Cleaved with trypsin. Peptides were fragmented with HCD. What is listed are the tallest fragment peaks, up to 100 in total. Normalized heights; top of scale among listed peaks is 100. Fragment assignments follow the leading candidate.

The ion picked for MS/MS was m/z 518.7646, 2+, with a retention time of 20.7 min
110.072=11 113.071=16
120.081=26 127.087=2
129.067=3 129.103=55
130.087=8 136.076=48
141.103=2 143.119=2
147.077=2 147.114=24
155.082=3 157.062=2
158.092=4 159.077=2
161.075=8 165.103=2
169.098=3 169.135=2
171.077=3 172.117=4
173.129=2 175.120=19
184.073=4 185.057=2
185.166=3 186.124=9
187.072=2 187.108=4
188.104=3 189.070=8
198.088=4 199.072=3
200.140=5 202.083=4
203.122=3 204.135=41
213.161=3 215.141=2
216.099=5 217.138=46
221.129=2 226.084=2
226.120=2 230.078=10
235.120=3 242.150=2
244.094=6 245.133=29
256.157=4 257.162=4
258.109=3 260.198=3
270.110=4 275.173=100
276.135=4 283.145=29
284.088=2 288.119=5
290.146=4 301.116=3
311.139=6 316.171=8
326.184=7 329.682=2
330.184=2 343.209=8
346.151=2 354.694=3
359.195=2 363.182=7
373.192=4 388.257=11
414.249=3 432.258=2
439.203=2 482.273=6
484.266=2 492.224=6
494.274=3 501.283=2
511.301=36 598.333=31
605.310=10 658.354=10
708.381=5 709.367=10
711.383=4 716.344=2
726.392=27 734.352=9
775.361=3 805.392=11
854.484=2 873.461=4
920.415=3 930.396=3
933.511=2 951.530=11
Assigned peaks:
  175.120 y1
  343.209 y3
  414.249 y4
  511.301 y5
  256.157 y5^2
  598.333 y6
  726.392 y7
  873.461 y8
  311.139 b2
  439.203 b3
  158.092 y1-NH3
  326.184 y3-NH3
  494.274 y5-NH3
  708.381 y7-H2O
  709.367 y7-NH3
  354.694 y7-H2O^2
  283.145 a2
  120.081 F immonium
  136.076 Y immonium
Hits:
- YFQSPAPAR	very strong
Chemical formula: C48H69N13O13
Error: +0.8 ppm
Bond coverage: 7 of 8